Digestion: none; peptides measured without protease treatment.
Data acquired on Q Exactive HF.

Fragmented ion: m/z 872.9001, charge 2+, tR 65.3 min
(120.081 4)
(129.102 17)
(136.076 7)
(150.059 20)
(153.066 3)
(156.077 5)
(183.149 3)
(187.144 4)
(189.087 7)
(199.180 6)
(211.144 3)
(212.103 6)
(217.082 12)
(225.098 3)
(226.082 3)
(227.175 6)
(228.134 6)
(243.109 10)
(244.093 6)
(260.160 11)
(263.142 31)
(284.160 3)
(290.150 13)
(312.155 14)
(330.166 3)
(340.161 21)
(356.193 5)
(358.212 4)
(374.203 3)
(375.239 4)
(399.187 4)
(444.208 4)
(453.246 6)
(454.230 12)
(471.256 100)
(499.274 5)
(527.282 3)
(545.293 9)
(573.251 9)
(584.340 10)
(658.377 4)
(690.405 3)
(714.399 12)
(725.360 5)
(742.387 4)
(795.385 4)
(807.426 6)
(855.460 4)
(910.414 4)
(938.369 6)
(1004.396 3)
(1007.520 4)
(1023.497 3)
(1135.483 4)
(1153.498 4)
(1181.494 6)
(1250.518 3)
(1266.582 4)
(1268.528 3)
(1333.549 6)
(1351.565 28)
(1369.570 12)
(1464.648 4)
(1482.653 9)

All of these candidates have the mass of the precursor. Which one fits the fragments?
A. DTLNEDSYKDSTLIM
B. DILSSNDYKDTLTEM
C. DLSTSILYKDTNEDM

A, sequence DTLNEDSYKDSTLIM. Matched b and y ion counts: 12 for A, 1 for B and 1 for C.

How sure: confident, 99%
Fragment ions: 136.076 imm Y | 150.059 y1 | 189.087 a2 | 217.082 b2 | 263.142 y2 | 312.155 b3-H2O | 330.166 b3 | 444.208 b4 | 573.251 b5 | 807.426 y7 | 938.369 b8 | 1153.498 a10 | 1181.494 b10 | 1250.518 b11-H2O | 1268.528 b11 | 1351.565 b12-H2O | 1369.570 b12 | 1464.648 b13-H2O | 1482.653 b13